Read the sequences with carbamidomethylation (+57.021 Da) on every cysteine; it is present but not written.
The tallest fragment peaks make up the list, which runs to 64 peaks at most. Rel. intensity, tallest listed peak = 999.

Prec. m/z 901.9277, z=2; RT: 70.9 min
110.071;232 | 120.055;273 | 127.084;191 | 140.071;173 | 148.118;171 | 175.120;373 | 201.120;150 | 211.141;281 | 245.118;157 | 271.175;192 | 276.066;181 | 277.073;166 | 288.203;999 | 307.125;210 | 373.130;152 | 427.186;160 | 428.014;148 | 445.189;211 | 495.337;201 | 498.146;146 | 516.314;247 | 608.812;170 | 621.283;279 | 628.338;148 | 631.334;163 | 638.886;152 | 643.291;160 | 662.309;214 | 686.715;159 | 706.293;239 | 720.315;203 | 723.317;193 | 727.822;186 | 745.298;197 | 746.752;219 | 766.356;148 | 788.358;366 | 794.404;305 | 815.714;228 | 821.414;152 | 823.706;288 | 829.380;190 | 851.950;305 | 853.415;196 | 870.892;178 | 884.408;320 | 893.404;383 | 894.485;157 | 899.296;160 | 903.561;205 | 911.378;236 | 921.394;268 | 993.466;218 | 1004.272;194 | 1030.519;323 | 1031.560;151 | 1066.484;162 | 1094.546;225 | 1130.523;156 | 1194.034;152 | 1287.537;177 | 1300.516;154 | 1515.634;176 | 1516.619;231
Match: VEENDWHVYDIDLR
Confidence: 0.99
Error: +7.6 ppm; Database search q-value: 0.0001; From protein: 2-oxoglutarate synthase subunit KorA (porA, I3R4C1); Taxon: Haloferax mediterranei; Precursor neutral mass: 1801.841 Da
Annotated peaks: y(1) = 175.120; y(2) = 288.203; y(4) = 516.314; y(5) = 631.334; y(6) = 794.404; y(8) = 1030.519; y(9)++ = 608.812; b(10) = 1287.537; b(12) = 1515.634; y(2)-NH3 = 271.175; a(2) = 201.120; precursor-NH3++ = 893.404; immonium H = 110.071

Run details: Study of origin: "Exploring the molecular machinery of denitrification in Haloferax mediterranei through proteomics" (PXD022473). Derived from Haloferax mediterranei ATCC 33500. Sample details: strain: R-4 (ATCC 33500); material: membrane fraction (detergent micelles); genotype: wild type; treatment: anaerobic with 50 mM nitrate (denitrifying); time: 6 days anaerobic incubation; medium: 20% salt water with 0.5% yeast extract; extract: Triton X-100 solubilised membrane proteins; method: reversed-phase peptide LC, positive ESI QTOF, Auto MS/MS. The protease here was trypsin. Ion dissociation was performed by CID.